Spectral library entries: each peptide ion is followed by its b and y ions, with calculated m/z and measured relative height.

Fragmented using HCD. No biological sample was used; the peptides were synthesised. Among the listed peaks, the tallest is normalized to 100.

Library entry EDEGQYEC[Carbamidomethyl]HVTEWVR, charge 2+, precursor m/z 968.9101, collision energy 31
175.119|51 [y1];
245.077|26 [b2];
460.267|59 [y3];
589.309|27 [y4];
690.357|100 [y5];
782.354|37 [y12++];
789.425|60 [y6];
926.484|48 [y7];
1086.515|69 [y8];
1215.557|66 [y9];
1247.463|29 [b10];
1378.621|79 [y10]

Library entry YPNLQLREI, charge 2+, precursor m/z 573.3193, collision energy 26
132.102|2 [y1];
261.123|9 [b2];
261.145|1 [y2];
375.166|7 [b3];
417.246|8 [y3];
443.251|5 [b7++];
443.261|5 [y7++];
488.250|6 [b4];
491.788|100 [y8++];
507.772|7 [b8++];
530.330|12 [y4];
616.309|3 [b5];
658.388|24 [y5];
729.393|2 [b6];
771.472|16 [y6];
885.515|41 [y7];
982.568|16 [y8];
1014.537|2 [b8]

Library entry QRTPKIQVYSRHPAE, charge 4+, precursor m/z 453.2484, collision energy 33
148.060|65 [y1];
219.098|11 [y2];
242.154|7 [b6+++];
285.167|4 [b2];
306.185|3 [b5++];
316.150|28 [y3];
362.727|11 [b6++];
386.215|9 [b3];
401.228|2 [b10+++];
426.756|4 [b7++];
453.261|77 [b11+++];
476.290|7 [b8++];
483.267|7 [b4];
498.948|100 [b12+++];
531.299|8 [b13+++];
554.978|10 [b14+++];
561.309|3 [y14+++];
600.312|6 [y10++];
611.362|20 [b5];
679.389|42 [b11++];
696.342|7 [y6];
724.446|3 [b6];
747.918|11 [b12++];
859.406|6 [y7];
958.474|4 [y8]

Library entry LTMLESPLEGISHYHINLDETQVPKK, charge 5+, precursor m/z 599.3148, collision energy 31
147.113|31 [y1];
215.139|100 [b2];
275.208|9 [y2];
346.180|16 [b3];
350.721|7 [y6++];
372.261|96 [y3];
459.264|9 [b4];
471.329|19 [y4];
472.756|4 [y8++];
529.298|6 [y9++];
574.637|7 [y14+++];
586.320|15 [y10++];
588.306|11 [b5];
603.648|21 [y15+++];
641.343|11 [y16+++];
642.862|10 [y11++];
660.350|45 [y17+++];
675.338|15 [b6];
700.435|14 [y6];
703.364|40 [y18+++];
711.391|6 [y12++];
741.059|16 [y19+++];
772.391|9 [b7];
773.409|63 [y20+++];
792.923|12 [y13++];
802.420|31 [y21+++];
829.478|12 [y7];
845.434|14 [y22+++];
861.452|9 [y14++];
904.968|19 [y15++];
944.505|14 [y8];
990.021|22 [y17++];
1054.542|14 [y18++];
1057.589|10 [y9];
1159.611|7 [y20++];
1171.632|11 [y10]

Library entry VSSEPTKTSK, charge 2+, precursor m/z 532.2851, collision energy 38
147.113|30 [y1];
187.108|20 [b2];
234.145|9 [y2];
331.198|17 [y6++];
335.193|19 [y3];
463.287|12 [y4];
482.751|9 [y9++];
564.335|11 [y5];
661.388|100 [y6];
790.430|12 [y7];
877.463|23 [y8];
964.495|33 [y9]

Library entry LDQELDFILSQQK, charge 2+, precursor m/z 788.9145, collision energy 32
147.113|11 [y1];
229.118|29 [b2];
275.171|20 [y2];
357.177|37 [b3];
403.230|16 [y3];
486.219|41 [b4];
490.262|100 [y4];
599.304|8 [b5];
603.346|82 [y5];
714.330|5 [b6];
716.430|43 [y6];
861.399|10 [b7];
863.499|48 [y7];
974.483|4 [b8];
978.525|76 [y8];
1087.567|1 [b9];
1091.609|55 [y9];
1220.652|28 [y10];
1348.711|3 [y11];
1463.738|6 [y12]